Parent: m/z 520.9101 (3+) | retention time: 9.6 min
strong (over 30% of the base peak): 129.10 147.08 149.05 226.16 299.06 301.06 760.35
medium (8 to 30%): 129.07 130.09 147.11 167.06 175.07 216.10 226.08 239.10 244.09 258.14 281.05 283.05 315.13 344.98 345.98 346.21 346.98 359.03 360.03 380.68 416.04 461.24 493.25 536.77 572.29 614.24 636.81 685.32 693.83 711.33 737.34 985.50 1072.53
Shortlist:
1. SSNEASPKPSDDAQK: very strong, 99%
Mods: none
Molecular formula: C62H101N19O28
Backbone bonds with an ion: 10 of 14
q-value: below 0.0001
Observed mass: 1559.708 Da
Interpreted peaks: 129.10 is y1-H2O | 130.09 is y1-NH3 | 147.08 is a2 | 147.11 is y1 | 175.07 is b2 | 216.10 is internal-NE-CO | 226.08 is internal-NE-H2O | 226.16 is internal-PK | 244.09 is internal-NE | 258.14 is y2-NH3 | 315.13 is internal-NEA | 346.21 is y3 | 380.68 is y7++ | 461.24 is y4 | 493.25 is y9++ | 536.77 is y10++ | 572.29 is y11++ | 614.24 is internal-PSDDAQ | 636.81 is y12++ | 685.32 is y13-NH3++ | 693.83 is y13++ | 737.34 is y14++ | 760.35 is y7 | 985.50 is y9 | 1072.53 is y10

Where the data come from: Taxon: Fusarium graminearum. Sample conditions: extract: stress granule-enriched fraction. Digestion enzyme: trypsin. Acquisition instrument: Q Exactive.